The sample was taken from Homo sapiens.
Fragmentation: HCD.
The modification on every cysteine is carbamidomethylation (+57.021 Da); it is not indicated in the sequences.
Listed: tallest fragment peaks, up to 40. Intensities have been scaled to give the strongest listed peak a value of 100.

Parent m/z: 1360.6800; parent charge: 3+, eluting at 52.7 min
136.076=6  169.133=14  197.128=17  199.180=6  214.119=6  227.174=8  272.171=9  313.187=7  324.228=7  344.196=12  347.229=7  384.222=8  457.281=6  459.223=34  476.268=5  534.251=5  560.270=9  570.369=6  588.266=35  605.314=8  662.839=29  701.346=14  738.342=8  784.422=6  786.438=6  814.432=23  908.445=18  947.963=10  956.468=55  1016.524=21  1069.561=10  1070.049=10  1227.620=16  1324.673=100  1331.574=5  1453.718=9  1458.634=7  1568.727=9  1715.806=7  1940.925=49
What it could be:
  SSNGVDQEHFSNVVKGEKILPVFDEPPNPTNVEESLK (90%)
Mods: none | Calculated mass: 4079.0124 Da | Precursor mass error: +1.4 ppm | Cleavages seen: 11 of 36 | Organism: Homo sapiens | Neutral mass: 4079.018 Da | Order not shown by the fragments: S1-K18, P21-V22, P27-N28, P29-V32, S35-K37
Ions assigned:
| m/z | ion |
|---|---|
| 169.133 | int PV-CO |
| 197.128 | int PV |
| 199.180 | int IL-CO |
| 214.119 | int NV |
| 227.174 | int IL |
| 313.187 | int NVV |
| 324.228 | int ILP |
| 344.196 | int PVF |
| 347.229 | y3 |
| 457.281 | int LPVF |
| 459.223 | int PVFD |
| 476.268 | y4 |
| 588.266 | int PVFDE |
| 605.314 | y5 |
| 662.839 | y12 2+ |
| 947.963 | y17-NH3 2+ |
| 956.468 | y17 2+ |
| 1016.524 | y9 |
| 1069.561 | y19 2+ |
| 1227.620 | y11 |
| 1324.673 | y12 |
| 1453.718 | y13 |
| 1568.727 | y14 |
| 1715.806 | y15 |